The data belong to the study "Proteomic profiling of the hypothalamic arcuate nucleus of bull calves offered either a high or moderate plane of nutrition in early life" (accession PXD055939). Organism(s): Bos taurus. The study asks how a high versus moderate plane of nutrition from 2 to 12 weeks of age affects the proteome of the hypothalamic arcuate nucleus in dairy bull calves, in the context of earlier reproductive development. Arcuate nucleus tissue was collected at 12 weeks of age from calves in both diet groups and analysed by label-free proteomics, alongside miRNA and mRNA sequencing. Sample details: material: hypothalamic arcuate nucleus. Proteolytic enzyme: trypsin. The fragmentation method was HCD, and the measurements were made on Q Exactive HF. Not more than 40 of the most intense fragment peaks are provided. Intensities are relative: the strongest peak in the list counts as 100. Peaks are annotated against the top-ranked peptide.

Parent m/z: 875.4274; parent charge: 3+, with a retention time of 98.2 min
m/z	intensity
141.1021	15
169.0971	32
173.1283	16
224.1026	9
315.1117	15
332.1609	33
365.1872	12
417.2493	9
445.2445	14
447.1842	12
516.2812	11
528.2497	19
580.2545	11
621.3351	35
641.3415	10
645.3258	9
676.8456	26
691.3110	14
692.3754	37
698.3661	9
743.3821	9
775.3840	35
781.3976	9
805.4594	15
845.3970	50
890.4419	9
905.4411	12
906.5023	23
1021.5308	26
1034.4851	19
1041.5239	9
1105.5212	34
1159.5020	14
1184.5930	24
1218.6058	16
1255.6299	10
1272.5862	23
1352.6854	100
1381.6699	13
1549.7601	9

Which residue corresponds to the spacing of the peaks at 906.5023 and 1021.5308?
The spacing of 115.0285 matches aspartate (D), whose residue mass is 115.0269.

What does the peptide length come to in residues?
The peptide has 24 residues.

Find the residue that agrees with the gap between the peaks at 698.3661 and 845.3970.
The peaks are 147.0309 apart, matching methionine (M) with oxidation with residue mass 147.0354.

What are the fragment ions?
621.34 (y5), 692.38 (y6 +A), 805.46 (y7 +L), 906.50 (y8 +T), 1021.53 (y9 +D), 1184.59 (y10 +Y), 1255.63 (y11 +A), 1352.69 (y12 +P), 676.85 (y12 2+), 890.44 (y16 2+), 641.34 (b6), 698.37 (b7 +G), 845.40 (b8 +M(+15.99)), 1159.50 (b11 +PGC(+57.02)), 580.25 (b11 2+), 1272.59 (b12 +L), 445.24 (y8-NH3 2+), 781.40 (b8-CH4SO), 141.10 (PA-CO internal), 169.10 (PA internal), 315.11 (PGC(+57.02) internal), 332.16 (PAY internal), 447.18 (PAYD internal)

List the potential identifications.
#1 GHGIYLGM(+15.99)PGC(+57.02)LPAYDTLAGEFIR | 99%

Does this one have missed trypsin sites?
Missed cleavages: none.